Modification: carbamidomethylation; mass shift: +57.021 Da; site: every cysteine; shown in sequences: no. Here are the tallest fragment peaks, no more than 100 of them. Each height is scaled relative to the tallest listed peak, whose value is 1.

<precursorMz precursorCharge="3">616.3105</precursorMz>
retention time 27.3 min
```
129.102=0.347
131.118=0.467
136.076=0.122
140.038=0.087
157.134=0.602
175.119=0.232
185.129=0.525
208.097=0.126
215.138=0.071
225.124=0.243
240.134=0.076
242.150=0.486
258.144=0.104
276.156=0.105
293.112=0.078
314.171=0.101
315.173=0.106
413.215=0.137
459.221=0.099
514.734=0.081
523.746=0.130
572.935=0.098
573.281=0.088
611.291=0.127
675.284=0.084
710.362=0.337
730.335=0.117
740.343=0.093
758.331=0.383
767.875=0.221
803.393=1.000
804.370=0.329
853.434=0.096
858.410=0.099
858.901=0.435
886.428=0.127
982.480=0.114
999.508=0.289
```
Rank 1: LQADYEKLKSEEHEK - 99%
Modifications: none
Chemical formula: C80H127N21O29
Theoretical neutral mass: 1845.9109 Da
Precursor mass error: -0.6 ppm
Intensity explained: 55%
Taxon: Homo sapiens
Annotated peaks: 129.102 (y(1)-H2O) | 136.076 (immonium Y) | 225.124 (b(2)-NH3) | 242.150 (b(2)) | 258.144 (y(2)-H2O) | 276.156 (y(2)) | 293.112 (internal YE) | 413.215 (y(3)) | 710.362 (y(11)^2) | 758.331 (y(6)) | 767.875 (y(12)^2) | 803.393 (y(13)^2) | 858.410 (y(14)-H2O^2) | 858.901 (y(14)-NH3^2) | 886.428 (y(7)) | 982.480 (y(8)-NH3) | 999.508 (y(8))

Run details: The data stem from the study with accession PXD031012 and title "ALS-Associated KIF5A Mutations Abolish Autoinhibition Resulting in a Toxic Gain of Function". Sample organism: Homo sapiens. Digestion protease: trypsin.